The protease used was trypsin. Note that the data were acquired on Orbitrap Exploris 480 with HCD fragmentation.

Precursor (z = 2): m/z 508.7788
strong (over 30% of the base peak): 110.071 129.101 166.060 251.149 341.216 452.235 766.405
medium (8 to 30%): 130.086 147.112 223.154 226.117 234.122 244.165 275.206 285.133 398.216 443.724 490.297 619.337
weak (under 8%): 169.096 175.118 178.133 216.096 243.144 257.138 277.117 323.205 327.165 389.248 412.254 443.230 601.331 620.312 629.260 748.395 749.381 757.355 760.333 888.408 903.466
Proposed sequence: IHFETNKK
Match probability: 99%
Other possibilities: none
Precursor mass error: -2.0 ppm | Intensity explained: 64% | Backbone bonds with an ion: 7 of 7 | Measured neutral mass: 1015.543 Da | Residues whose order the peaks leave open: none
Identified fragments:
766.41 → y6
452.24 → y7 2+
251.15 → b2
129.10 → y1-H2O
110.07 → imm(H)
147.11 → y1
223.15 → a2
130.09 → y1-NH3
619.34 → y5
285.13 → int HF
490.30 → y4
398.22 → b3
443.72 → y7-NH3 2+
275.21 → y2
749.38 → y6-NH3
257.14 → int HF-CO
443.23 → y7-H2O 2+
277.12 → int FE
243.14 → int NK
748.40 → y6-H2O
903.47 → y7
389.25 → y3
601.33 → y5-H2O
216.10 → int TN